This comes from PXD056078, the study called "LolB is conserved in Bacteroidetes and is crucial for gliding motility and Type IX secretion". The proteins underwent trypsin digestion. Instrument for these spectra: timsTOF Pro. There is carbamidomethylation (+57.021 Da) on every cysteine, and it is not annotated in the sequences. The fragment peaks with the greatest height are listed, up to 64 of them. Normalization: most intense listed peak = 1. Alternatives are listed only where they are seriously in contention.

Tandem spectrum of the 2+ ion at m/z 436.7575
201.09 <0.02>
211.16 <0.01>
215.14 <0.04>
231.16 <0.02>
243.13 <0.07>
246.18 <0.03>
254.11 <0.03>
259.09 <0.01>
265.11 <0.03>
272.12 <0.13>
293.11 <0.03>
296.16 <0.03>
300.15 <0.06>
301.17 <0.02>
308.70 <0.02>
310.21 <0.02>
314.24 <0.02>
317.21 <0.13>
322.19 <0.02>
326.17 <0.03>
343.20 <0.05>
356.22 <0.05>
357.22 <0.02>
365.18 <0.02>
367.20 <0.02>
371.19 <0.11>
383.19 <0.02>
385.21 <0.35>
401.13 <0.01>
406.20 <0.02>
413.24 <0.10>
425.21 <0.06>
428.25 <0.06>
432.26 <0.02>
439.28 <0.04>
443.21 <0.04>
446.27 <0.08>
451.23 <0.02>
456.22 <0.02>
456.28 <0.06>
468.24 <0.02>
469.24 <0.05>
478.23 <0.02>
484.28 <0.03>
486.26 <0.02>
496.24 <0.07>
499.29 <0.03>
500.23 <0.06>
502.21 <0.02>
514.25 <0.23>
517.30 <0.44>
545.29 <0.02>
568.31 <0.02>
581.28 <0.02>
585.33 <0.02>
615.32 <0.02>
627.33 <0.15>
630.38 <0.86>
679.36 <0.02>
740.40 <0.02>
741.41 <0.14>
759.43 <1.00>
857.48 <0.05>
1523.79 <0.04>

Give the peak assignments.
int. AE = 201.09, a2 = 215.14, b2 = 243.13, y2 = 246.18, int. EAV = 300.15, b3 = 356.22, int. AEAV = 371.19, int. LAEA = 385.21, parent-NH3 2+ = 428.25, int. ELAE = 443.21, y4 = 446.27, y5-H2O = 499.29, y5 = 517.30, b6 = 627.33, y6 = 630.38, y7-H2O = 741.41, y7 = 759.43

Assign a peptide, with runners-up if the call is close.
1. IELAEAVK, 0.99

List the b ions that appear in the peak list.
b2, b3 and b6.

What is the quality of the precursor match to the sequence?
Error in ppm: -1.2 (calculated m/z 436.7580).